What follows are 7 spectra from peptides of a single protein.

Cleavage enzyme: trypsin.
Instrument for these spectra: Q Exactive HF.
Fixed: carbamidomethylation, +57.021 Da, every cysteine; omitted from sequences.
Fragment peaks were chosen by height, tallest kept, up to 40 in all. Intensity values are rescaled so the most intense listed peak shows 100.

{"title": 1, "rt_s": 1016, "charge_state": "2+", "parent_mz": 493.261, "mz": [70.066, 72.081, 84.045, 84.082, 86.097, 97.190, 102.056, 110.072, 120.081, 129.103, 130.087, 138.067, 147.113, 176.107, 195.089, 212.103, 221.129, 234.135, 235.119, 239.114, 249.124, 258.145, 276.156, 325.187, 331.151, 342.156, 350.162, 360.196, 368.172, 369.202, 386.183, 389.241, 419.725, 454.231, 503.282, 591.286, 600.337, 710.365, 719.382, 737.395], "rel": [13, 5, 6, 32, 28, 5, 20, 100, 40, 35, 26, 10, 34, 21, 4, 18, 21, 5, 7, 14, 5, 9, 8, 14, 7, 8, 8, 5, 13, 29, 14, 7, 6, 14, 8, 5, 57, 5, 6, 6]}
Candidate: FTHPNLEK (0.99)
Fragment ions:
* 147.113 = y1+
* 276.156 = y2+
* 389.241 = y3+
* 503.282 = y4+
* 600.337 = y5+
* 737.395 = y6+
* 369.202 = y6++
* 419.725 = y7++
* 249.124 = b2+
* 386.183 = b3+
* 710.365 = b6+
* 129.103 = y1-H2O+
* 130.087 = y1-NH3+
* 258.145 = y2-H2O+
* 719.382 = y6-H2O+
* 360.196 = y6-H2O++
* 368.172 = b3-H2O+
* 221.129 = a2+
* 212.103 = internal PN
* 235.119 = internal HP
* 239.114 = internal TH
* 325.187 = internal PNL
* 454.231 = internal PNLE
* 70.066 = P immonium
* 84.045 = E-H2O immonium
* 84.082 = K-NH3 immonium
* 86.097 = L/I immonium
* 102.056 = E immonium
* 110.072 = H immonium
* 120.081 = F immonium

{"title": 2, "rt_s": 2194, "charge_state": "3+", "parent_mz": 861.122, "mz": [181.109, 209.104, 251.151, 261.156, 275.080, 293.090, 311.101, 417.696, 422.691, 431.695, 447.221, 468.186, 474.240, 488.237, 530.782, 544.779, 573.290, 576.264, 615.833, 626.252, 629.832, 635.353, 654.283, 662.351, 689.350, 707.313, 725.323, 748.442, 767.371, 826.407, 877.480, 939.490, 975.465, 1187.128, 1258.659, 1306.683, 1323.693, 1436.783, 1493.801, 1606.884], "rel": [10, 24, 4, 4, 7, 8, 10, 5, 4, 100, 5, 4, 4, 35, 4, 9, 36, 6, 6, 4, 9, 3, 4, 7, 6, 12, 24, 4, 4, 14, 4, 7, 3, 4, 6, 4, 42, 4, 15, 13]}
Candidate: HASGDASVHIIGLPTSVIHIEGENK (0.99)
Fragment ions:
* 261.156 = y2+
* 447.221 = y4+
* 576.264 = y5+
* 689.350 = y6+
* 826.407 = y7+
* 939.490 = y8+
* 1323.693 = y12+
* 662.351 = y12++
* 1436.783 = y13+
* 1493.801 = y14+
* 1606.884 = y15+
* 1187.128 = y23++
* 209.104 = b2+
* 468.186 = b5+
* 626.252 = b7+
* 725.323 = b8+
* 431.695 = b9++
* 975.465 = b10+
* 488.237 = b10++
* 544.779 = b11++
* 573.290 = b12++
* 1258.659 = b13+
* 629.832 = b13++
* 707.313 = b8-H2O+
* 422.691 = b9-H2O++
* 181.109 = a2+
* 251.151 = internal HI
* 635.353 = internal PTSVIH

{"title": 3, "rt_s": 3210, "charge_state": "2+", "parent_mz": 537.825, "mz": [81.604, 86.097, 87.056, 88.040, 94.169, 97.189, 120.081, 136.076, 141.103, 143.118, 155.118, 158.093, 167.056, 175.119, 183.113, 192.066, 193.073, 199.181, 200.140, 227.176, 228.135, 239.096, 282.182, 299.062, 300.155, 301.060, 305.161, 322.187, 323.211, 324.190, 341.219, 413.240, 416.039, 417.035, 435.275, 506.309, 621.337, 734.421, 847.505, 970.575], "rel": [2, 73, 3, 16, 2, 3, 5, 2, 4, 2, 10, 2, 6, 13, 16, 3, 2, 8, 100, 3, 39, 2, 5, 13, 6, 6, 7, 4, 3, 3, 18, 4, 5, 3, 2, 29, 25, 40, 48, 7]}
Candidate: NLLLDALFR (0.99)
Fragment ions:
* 175.119 = y1+
* 322.187 = y2+
* 435.275 = y3+
* 506.309 = y4+
* 621.337 = y5+
* 734.421 = y6+
* 847.505 = y7+
* 228.135 = b2+
* 341.219 = b3+
* 158.093 = y1-NH3+
* 305.161 = y2-NH3+
* 323.211 = b3-H2O+
* 324.190 = b3-NH3+
* 87.056 = a1+
* 200.140 = a2+
* 199.181 = internal LL-CO
* 227.176 = internal LL
* 300.155 = internal LDA
* 413.240 = internal LLDA
* 86.097 = L/I immonium
* 88.040 = D immonium
* 120.081 = F immonium

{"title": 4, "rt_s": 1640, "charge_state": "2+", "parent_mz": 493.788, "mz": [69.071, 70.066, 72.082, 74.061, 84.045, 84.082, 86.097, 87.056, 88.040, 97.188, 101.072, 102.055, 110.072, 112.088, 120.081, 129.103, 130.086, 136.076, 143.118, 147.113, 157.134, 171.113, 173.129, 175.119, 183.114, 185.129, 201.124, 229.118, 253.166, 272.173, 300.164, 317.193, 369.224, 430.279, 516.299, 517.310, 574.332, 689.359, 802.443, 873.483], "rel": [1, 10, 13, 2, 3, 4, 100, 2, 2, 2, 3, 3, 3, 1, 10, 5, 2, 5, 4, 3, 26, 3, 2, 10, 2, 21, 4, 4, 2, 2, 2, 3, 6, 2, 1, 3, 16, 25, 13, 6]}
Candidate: LAIDGSIAAR (0.99)
Fragment ions:
* 175.119 = y1+
* 317.193 = y3+
* 430.279 = y4+
* 517.310 = y5+
* 574.332 = y6+
* 689.359 = y7+
* 802.443 = y8+
* 873.483 = y9+
* 185.129 = b2+
* 300.164 = y3-NH3+
* 157.134 = a2+
* 173.129 = internal SI-CO
* 183.114 = internal SI-H2O
* 201.124 = internal SI
* 229.118 = internal ID
* 86.097 = L/I immonium
* 88.040 = D immonium
* 112.088 = R-NH3 immonium

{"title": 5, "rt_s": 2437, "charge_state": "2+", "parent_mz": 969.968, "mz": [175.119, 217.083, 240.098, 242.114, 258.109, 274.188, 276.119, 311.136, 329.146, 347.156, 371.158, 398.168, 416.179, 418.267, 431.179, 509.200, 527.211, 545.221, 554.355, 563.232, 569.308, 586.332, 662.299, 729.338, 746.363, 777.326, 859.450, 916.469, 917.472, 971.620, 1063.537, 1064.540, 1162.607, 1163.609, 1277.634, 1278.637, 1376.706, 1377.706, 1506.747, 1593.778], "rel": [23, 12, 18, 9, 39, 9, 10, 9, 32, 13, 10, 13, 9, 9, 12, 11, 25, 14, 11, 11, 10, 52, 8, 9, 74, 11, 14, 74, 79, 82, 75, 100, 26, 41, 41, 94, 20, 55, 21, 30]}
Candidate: SSTASEVDVFGICPTNVR (0.99)
Fragment ions:
* 175.119 = y1+
* 274.188 = y2+
* 586.332 = y5+
* 746.363 = y6+
* 859.450 = y7+
* 916.469 = y8+
* 1063.537 = y9+
* 1162.607 = y10+
* 1277.634 = y11+
* 1376.706 = y12+
* 276.119 = b3+
* 347.156 = b4+
* 563.232 = b6+
* 662.299 = b7+
* 777.326 = b8+
* 569.308 = y5-NH3+
* 729.338 = y6-NH3+
* 258.109 = b3-H2O+
* 329.146 = b4-H2O+
* 416.179 = b5-H2O+
* 545.221 = b6-H2O+
* 217.083 = internal SE
* 431.179 = internal SEVD
* 917.472 = y8+ 13C
* 1064.540 = y9+ 13C

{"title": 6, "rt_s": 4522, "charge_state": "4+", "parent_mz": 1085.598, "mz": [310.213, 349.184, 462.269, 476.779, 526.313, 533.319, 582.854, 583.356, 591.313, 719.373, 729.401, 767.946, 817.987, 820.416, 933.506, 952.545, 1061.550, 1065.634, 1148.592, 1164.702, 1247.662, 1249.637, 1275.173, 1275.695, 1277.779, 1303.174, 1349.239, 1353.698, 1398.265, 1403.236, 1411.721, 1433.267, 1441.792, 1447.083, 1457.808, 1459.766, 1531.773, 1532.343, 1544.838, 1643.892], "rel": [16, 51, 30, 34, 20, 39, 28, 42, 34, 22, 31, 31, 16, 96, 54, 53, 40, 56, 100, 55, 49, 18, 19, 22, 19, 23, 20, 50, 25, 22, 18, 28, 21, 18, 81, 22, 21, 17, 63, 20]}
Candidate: VPQKSADILIVLEQVTGNAETVKDFVSPIVSQLTQELSSR (0.99)
Fragment ions:
* 349.184 = y3+
* 462.269 = y4+
* 591.313 = y5+
* 719.373 = y6+
* 820.416 = y7+
* 933.506 = y8+
* 1061.550 = y9+
* 1148.592 = y10+
* 1247.662 = y11+
* 1457.808 = y13+
* 729.401 = y13++
* 1544.838 = y14+
* 1643.892 = y15+
* 1303.174 = y24++
* 1353.698 = y25++
* 1403.236 = y26++
* 1531.773 = y28++
* 952.545 = b9+
* 476.779 = b9++
* 1065.634 = b10+
* 533.319 = b10++
* 1164.702 = b11+
* 582.854 = b11++
* 1277.779 = b12+
* 767.946 = b14++
* 1398.265 = b26++
* 1441.792 = b27++
* 1433.267 = b27-NH3++
* 310.213 = internal PIV

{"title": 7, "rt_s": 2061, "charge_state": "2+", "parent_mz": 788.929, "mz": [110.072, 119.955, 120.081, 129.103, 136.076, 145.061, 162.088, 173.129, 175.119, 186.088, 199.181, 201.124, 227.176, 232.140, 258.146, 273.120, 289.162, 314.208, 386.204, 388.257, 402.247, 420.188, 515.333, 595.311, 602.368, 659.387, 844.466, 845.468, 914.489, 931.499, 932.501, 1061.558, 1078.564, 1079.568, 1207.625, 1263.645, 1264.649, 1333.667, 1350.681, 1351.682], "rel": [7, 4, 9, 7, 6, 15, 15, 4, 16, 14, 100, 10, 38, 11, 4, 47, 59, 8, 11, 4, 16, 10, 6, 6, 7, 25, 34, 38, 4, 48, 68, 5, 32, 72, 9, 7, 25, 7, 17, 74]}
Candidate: LISGQFSGQGSLIGGR (0.99)
Fragment ions:
* 175.119 = y1+
* 232.140 = y2+
* 289.162 = y3+
* 402.247 = y4+
* 515.333 = y5+
* 602.368 = y6+
* 659.387 = y7+
* 844.466 = y9+
* 931.499 = y10+
* 1078.564 = y11+
* 1263.645 = y13+
* 1350.681 = y14+
* 227.176 = b2+
* 314.208 = b3+
* 199.181 = a2+
* 145.061 = internal SG
* 173.129 = internal IS-CO
* 186.088 = internal GQ
* 201.124 = internal IS
* 258.146 = internal ISG
* 273.120 = internal SGQ
* 386.204 = internal ISGQ
* 420.188 = internal SGQF
* 120.081 = F immonium

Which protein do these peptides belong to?
Apolipophorins (Q9U943, Locusta migratoria).